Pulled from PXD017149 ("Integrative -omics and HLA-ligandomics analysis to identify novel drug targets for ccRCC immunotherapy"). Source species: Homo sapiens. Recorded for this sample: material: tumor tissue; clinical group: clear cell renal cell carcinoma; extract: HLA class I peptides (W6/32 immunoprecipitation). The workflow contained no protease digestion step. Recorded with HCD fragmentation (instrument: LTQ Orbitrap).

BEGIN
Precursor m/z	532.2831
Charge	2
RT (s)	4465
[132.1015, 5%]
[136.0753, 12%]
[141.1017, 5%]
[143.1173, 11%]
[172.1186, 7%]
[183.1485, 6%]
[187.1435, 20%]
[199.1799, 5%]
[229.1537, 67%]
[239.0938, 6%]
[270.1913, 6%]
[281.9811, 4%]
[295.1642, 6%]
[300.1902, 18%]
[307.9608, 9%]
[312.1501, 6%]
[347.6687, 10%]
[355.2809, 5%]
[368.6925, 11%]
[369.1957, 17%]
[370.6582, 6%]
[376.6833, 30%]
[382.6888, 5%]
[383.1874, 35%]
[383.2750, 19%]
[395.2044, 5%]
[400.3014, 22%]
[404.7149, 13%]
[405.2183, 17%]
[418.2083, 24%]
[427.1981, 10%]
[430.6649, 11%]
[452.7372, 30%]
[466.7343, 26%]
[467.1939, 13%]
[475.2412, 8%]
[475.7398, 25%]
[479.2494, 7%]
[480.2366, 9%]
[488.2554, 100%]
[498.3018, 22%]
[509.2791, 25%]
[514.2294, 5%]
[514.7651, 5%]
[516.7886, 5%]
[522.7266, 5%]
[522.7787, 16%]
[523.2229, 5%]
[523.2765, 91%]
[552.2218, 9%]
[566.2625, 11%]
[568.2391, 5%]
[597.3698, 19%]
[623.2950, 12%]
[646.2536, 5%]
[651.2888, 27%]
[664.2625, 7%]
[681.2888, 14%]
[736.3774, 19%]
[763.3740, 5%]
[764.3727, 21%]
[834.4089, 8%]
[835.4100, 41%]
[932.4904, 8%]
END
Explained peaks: 132.1015 = y1 | 229.1537 = y2 | 270.1913 = b2 | 300.1902 = y3 | 382.6888 = b6 2+ | 418.2083 = b7 2+ | 466.7343 = b8 2+ | 523.2765 = precursor-H2O 2+ | 736.3774 = a6 | 764.3727 = b6 | 835.4100 = b7
Top hit: RIMEFSAPL (90%)
Chemical formula: C48H78N12O13S | Calculated monoisotopic mass: 1062.5532 Da | Mass error: -1.5 ppm | Explained intensity: 31% | Backbone bonds with an ion: 4 of 8 | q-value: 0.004 | Residues the ladder does not order: R1-I2, M3-S6